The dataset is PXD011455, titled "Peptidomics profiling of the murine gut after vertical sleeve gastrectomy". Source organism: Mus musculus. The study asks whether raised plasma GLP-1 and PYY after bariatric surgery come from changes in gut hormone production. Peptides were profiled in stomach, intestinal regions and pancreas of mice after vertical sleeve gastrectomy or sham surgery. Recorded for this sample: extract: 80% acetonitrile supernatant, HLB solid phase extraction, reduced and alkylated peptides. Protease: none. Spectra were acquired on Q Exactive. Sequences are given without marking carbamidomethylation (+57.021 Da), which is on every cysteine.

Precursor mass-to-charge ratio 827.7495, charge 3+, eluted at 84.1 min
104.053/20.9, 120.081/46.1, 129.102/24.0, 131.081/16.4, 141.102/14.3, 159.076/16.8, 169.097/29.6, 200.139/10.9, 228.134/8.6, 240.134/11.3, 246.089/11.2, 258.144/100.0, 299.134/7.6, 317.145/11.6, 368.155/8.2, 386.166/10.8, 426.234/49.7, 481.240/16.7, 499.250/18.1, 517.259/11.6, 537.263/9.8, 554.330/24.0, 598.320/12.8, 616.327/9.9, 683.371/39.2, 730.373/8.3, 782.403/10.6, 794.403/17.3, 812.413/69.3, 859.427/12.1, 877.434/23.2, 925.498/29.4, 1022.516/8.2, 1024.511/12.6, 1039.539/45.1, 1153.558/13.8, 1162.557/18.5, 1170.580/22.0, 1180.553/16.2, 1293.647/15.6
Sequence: SAGTSLVNFFSSLMNLEEKPAPAA
Reliability: confident
Modifications: none | Elemental formula: C110H173N27O36S | Calculated monoisotopic mass: 2480.2257 Da | Mass error: +0.4 ppm | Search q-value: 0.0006 | Source protein: Apolipoprotein A-II (Apoa2, P09813) | Protein positions: 78-101 | Stretches of unproven order: S1-A2, G3-T4, S5-L6, S11-L13, P20-A21, P22-A24
Ions assigned:
  104.053 immonium M
  120.081 immonium F
  131.081 a2+
  141.102 int(PA-CO)
  159.076 b2+
  169.097 int(PA)
  200.139 int(NL-CO)
  228.134 int(NL)
  240.134 y3-H2O+
  246.089 int(MN)
  258.144 y3+
  299.134 b4-H2O+
  317.145 b4+
  386.166 b5-H2O+
  426.234 y5+
  499.250 b6-H2O+
  517.259 b6+
  554.330 y6+
  598.320 b7-H2O+
  616.327 b7+
  683.371 y7+
  730.373 b8+
  794.403 y8-H2O+
  812.413 y8+
  859.427 b9-H2O+
  877.434 b9+
  925.498 y9+
  1022.516 y10-NH3+
  1024.511 b10+
  1039.539 y10+
  1153.558 y11-NH3+
  1170.580 y11+
  1180.553 b12-H2O+
  1293.647 b13-H2O+